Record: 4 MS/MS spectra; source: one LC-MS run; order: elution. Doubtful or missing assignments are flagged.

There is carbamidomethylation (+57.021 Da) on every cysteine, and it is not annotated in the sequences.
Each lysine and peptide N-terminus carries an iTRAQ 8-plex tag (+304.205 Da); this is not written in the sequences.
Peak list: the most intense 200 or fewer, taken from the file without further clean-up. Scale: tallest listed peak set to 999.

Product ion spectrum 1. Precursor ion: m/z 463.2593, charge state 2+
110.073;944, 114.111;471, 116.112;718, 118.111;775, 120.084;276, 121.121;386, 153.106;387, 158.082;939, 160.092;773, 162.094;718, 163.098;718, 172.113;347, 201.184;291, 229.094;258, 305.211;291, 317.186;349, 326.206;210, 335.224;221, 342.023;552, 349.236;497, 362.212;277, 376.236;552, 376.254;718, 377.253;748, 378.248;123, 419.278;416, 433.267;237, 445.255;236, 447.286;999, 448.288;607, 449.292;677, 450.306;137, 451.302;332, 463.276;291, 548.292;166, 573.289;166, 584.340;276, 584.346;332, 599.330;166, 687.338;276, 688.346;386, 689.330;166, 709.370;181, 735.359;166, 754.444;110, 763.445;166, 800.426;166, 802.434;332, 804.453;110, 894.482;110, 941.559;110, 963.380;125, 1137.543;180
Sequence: AGGFGGR - 75%
Precursor neutral mass: 924.504 Da
Fragment matches: 376.25 b1 | 433.27 b2 | 305.21 tag ion | 114.11 reporter | 116.11 reporter | 118.11 reporter | 121.12 reporter

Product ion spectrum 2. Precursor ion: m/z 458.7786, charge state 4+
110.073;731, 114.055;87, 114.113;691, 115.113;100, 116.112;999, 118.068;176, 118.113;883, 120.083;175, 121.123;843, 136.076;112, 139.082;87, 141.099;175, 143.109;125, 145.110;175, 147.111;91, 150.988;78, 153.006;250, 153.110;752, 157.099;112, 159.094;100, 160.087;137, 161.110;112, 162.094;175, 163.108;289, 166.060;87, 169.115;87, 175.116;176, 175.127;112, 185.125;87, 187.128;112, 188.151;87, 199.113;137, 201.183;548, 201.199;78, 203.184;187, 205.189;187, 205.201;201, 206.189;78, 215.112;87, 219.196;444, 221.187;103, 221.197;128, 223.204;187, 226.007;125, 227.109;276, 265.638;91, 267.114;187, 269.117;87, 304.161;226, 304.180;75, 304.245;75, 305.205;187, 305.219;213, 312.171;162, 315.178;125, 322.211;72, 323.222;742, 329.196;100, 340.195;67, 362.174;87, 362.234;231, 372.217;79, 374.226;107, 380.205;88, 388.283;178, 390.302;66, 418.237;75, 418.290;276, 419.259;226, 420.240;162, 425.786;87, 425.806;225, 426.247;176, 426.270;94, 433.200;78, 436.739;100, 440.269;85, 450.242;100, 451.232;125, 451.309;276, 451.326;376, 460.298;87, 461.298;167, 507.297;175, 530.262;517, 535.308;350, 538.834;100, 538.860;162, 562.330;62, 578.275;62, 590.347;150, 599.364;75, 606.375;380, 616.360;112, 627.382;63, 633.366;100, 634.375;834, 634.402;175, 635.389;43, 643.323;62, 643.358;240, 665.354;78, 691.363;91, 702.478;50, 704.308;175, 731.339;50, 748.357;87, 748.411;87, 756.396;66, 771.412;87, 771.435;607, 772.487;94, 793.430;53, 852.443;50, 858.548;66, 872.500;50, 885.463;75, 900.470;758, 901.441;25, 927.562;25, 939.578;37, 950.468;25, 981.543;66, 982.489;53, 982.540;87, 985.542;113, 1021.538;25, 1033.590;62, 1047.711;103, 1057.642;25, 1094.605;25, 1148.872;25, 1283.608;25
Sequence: IKPEILPEER - 90%
Mods: only the fixed ones
Calculated monoisotopic mass: 1831.1029 Da
Share of listed intensity explained: 23%
Bonds covered: 8 of 9
Precursor neutral mass: 1831.085 Da
Order taken from the database: none
Fragment matches: 175.12 y1 | 304.16 y2 | 433.20 y3 | 530.26 y4 | 885.46 y7 | 982.54 y8 | 418.29 b1 | 425.81 b2(2+) | 538.86 b4(2+) | 390.30 a1 | 114.11 reporter | 115.11 reporter | 116.11 reporter | 118.11 reporter | 121.12 reporter

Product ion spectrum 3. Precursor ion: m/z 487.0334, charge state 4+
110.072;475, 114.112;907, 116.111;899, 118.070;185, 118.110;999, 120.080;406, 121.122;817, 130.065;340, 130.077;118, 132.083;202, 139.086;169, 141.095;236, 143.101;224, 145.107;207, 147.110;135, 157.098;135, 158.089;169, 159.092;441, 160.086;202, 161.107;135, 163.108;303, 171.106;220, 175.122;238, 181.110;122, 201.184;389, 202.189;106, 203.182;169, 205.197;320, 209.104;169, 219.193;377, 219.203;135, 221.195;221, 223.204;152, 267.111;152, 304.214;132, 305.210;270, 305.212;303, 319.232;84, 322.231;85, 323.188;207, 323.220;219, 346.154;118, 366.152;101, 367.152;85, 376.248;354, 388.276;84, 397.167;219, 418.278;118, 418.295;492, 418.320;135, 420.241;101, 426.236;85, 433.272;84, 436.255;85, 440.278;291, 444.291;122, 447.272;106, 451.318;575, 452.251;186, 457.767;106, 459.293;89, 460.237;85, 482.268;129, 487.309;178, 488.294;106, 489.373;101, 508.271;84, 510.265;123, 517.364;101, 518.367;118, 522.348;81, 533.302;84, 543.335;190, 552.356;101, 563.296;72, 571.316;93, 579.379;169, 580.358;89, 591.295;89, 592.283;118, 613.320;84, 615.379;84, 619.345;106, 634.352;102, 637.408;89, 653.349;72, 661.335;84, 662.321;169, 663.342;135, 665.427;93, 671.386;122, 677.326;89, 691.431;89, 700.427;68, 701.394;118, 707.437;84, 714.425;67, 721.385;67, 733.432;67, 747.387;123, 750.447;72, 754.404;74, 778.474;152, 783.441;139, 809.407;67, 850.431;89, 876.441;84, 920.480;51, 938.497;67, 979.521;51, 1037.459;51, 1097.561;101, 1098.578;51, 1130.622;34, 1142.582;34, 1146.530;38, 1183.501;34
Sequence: LVWTPEHAQAGK - 99%
Mods: only the fixed ones
Calculated monoisotopic mass: 1944.1043 Da
Share of listed intensity explained: 33%
Bonds covered: 7 of 11
Precursor neutral mass: 1944.104 Da
Order taken from the database: W3-T4, P5-H7, A10-G11
Fragment matches: 451.32 y1 | 579.38 y3 | 707.44 y4 | 778.47 y5 | 571.32 y8(2+) | 418.30 b1 | 517.36 b2 | 613.32 y9-NH3(2+) | 489.37 a2 | 110.07 imm. H | 159.09 imm. W | 305.21 tag ion | 114.11 reporter | 116.11 reporter | 118.11 reporter | 121.12 reporter

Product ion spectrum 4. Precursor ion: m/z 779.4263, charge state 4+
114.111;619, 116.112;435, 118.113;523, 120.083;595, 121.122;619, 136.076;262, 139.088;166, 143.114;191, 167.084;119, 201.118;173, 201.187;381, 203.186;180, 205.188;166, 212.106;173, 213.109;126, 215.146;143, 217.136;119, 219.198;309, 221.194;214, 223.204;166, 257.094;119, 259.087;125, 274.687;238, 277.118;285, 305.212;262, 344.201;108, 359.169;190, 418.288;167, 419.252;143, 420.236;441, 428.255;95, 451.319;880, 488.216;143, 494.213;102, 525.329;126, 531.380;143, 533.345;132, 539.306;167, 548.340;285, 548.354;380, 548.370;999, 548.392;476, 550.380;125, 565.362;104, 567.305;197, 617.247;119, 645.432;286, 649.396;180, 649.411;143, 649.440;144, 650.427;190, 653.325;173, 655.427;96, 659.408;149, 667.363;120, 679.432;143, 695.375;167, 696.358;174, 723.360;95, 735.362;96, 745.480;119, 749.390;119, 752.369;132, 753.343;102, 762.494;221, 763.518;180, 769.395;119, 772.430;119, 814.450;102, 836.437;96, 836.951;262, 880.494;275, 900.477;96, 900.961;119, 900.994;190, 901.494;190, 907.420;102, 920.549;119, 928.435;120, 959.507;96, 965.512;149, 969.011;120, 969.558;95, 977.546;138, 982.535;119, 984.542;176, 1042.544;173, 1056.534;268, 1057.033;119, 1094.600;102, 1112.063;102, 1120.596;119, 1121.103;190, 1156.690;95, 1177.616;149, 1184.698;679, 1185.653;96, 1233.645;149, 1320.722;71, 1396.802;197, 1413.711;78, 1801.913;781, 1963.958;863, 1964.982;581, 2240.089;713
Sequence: DFQGKPNFEEYFEILTPK - 99%
Mods: only the fixed ones
Calculated monoisotopic mass: 3113.6842 Da
Share of listed intensity explained: 41%
Bonds covered: 13 of 17
Precursor neutral mass: 3113.676 Da
Order taken from the database: P6-E9, F12-E13
Fragment matches: 451.32 y1 | 548.37 y2 | 274.69 y2(2+) | 649.41 y3 | 762.49 y4 | 420.24 b1 | 567.31 b2 | 695.38 b3 | 752.37 b4 | 1184.70 b5 | 836.44 b9(2+) | 900.96 b10(2+) | 1963.96 b11 | 2240.09 b13 | 1233.65 b15(2+) | 745.48 y4-NH3 | 735.36 b4-NH3 | 1112.06 b13-NH3(2+) | 539.31 a2 | 667.36 a3 | 1156.69 a5 | 359.17 internal PNF | 136.08 imm. Y | 305.21 tag ion | 114.11 reporter | 116.11 reporter | 118.11 reporter | 121.12 reporter

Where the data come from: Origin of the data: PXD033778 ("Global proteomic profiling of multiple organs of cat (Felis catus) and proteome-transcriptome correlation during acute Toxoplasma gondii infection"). The sample was obtained from Felis catus. Proteins were cut into peptides with trypsin. Analysis was carried out on TripleTOF 5600.